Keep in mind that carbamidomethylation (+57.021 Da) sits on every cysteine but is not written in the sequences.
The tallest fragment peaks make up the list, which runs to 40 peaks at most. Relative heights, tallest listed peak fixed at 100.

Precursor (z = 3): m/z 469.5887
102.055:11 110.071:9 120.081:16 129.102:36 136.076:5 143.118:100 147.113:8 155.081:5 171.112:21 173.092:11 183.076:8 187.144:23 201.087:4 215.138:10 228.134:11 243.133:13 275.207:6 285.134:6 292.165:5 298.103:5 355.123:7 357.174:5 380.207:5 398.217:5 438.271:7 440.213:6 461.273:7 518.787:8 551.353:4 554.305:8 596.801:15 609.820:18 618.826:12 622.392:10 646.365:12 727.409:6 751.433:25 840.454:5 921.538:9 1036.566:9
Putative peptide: GIEADGIEALYKK
ID confidence: very strong
Theoretical neutral mass: 1405.7453 Da; Precursor mass error: -0.7 ppm; Bonds covered: 10 of 12; Precursor neutral mass: 1405.744 Da
Interpreted peaks:
mz,ion
102.055,Imm-E
129.102,y1-H2O
136.076,Imm-Y
143.118,a2
147.113,y1
171.112,b2
173.092,int EA-CO
183.076,int EA-H2O
201.087,int EA
215.138,int IE-CO
243.133,int IE
275.207,y2
292.165,int YK
357.174,int ADGI
438.271,y3
461.273,y8++
518.787,y9++
551.353,y4
554.305,y10++
609.820,y11-H2O++
618.826,y11++
622.392,y5
751.433,y6
921.538,y8
1036.566,y9

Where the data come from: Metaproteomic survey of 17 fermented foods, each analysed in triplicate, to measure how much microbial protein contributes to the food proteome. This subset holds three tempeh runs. Sample conditions: material: tempeh; extract: SDS lysate, S-Trap tryptic peptides. enzyme=trypsin. Instrument = Orbitrap Exploris 480; fragmentation = HCD.